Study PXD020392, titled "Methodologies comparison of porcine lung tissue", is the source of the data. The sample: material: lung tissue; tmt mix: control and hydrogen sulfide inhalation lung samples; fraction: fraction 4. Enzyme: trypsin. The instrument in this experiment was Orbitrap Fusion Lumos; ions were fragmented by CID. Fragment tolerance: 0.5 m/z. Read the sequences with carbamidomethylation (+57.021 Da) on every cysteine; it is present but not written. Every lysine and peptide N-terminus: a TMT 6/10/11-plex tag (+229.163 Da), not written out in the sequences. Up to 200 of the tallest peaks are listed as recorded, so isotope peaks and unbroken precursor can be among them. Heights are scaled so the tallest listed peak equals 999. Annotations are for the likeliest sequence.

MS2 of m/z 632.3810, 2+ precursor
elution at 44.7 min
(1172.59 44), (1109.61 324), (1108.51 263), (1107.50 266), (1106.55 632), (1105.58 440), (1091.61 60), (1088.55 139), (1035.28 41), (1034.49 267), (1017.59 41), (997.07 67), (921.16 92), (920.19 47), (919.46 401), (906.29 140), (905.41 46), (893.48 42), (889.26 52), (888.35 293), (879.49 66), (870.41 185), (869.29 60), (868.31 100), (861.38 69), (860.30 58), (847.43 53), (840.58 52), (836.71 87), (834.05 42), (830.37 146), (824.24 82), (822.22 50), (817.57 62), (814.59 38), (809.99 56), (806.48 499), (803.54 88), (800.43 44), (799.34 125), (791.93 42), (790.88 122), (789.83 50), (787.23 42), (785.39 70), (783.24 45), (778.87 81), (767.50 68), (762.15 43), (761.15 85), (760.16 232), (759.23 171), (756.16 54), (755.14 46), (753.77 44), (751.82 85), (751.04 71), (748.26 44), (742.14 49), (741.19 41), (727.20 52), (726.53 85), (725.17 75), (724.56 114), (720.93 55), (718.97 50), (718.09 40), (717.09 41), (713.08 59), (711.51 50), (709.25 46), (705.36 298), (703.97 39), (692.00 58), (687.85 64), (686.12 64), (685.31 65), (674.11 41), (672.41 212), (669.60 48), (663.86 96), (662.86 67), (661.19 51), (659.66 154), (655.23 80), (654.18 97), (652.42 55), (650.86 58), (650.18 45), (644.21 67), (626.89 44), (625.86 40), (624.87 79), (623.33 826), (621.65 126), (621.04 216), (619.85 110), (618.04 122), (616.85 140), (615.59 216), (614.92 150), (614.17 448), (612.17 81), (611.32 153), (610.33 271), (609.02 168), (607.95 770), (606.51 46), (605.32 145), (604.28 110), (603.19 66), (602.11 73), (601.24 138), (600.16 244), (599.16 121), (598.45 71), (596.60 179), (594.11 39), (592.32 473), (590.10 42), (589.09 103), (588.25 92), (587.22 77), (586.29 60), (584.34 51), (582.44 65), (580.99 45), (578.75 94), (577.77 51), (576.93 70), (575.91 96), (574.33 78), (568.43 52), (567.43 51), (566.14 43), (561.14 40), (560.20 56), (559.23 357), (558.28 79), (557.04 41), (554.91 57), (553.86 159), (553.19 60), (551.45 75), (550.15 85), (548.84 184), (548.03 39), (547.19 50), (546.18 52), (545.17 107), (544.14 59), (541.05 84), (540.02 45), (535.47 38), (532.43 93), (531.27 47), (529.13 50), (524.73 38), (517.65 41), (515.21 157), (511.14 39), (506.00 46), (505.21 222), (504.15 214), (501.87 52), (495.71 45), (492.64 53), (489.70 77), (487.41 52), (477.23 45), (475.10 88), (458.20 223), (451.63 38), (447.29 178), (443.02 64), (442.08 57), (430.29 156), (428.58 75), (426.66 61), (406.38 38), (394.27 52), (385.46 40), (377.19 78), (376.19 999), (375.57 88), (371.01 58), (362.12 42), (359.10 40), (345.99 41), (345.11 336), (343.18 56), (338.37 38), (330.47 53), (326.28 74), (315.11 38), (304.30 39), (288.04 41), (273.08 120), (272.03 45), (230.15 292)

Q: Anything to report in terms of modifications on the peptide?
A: Modifications to report: none.

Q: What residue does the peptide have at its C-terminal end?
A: K, that is, lysine.

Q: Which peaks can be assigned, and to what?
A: {"345.11": "b1", "376.19": "y1", "377.19": "y1 M+1", "430.29": "a2", "458.20": "b2", "505.21": "y2", "531.27": "a3", "559.23": "b3", "560.20": "b3 M+1", "592.32": "y3", "623.33": "precursor-H2O^2", "672.41": "b4", "705.36": "y4", "806.48": "y5", "870.41": "b6-H2O", "888.35": "b6", "889.26": "b6 M+1", "919.46": "y6"}

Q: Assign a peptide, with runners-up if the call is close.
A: DLTLSEK
How sure: 99%
Other candidates: -

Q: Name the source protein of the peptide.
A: Sushi domain-containing protein (CD55, A0A8D1VVP0), residues 139 to 145; it is shared, with other genes numbering 8.